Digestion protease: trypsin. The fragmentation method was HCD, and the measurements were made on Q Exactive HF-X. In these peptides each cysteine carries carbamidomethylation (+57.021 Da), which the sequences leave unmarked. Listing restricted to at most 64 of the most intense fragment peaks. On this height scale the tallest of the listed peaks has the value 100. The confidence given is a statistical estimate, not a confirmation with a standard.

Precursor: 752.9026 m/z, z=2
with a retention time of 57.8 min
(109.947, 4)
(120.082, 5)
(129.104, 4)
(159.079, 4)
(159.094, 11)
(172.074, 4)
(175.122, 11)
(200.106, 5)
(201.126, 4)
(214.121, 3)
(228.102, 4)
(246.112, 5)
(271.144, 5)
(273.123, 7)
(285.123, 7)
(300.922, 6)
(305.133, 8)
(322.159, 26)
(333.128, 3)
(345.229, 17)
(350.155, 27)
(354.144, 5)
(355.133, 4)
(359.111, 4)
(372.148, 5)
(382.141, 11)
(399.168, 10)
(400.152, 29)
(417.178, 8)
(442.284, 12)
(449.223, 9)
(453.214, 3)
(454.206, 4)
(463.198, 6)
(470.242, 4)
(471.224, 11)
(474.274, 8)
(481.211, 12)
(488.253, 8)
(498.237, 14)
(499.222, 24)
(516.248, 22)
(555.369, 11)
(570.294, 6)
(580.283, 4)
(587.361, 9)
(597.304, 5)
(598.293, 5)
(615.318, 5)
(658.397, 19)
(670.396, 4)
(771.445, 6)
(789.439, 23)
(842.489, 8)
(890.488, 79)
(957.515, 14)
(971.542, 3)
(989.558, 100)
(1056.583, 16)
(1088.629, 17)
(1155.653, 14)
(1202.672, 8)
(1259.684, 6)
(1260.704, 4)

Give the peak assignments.
989.558 -> y9, 890.488 -> y8, 400.152 -> b5-NH3, 499.222 -> b6-NH3, 789.439 -> y7, 516.248 -> b6, 658.397 -> y6, 1088.629 -> y10, 345.229 -> y3, 498.237 -> b6-H2O, 175.122 -> y1, 399.168 -> b5-H2O, 587.361 -> y5, 1202.672 -> y11, 417.178 -> b5, 474.274 -> y4, 488.253 -> a6, 273.123 -> int. TGN, 285.123 -> b4-H2O, 1259.684 -> y12, 271.144 -> int. GNV, 597.304 -> b7-H2O, 246.112 -> b3, 598.293 -> b7-NH3, 615.318 -> b7, 172.074 -> int. GN, 228.102 -> b3-H2O, 159.079 -> int. GT, 201.126 -> int. VT, 971.542 -> y9-H2O, 214.121 -> int. NV

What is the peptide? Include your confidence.
SGTGNVVTMALEGIR
Assignment confidence: 0.99
Alternatives: none

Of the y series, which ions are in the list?
y1, y3, y4, y5, y6, y7, y8, y9, y10, y11 and y12.

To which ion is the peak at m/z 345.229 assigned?
At m/z 345.229: y3, corresponding to the last 3 residues (GIR), charge 1+.

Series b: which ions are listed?
b3, b5, b6 and b7.

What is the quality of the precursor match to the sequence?
The m/z should be 752.8930 in theory, so the error is +12.7 ppm.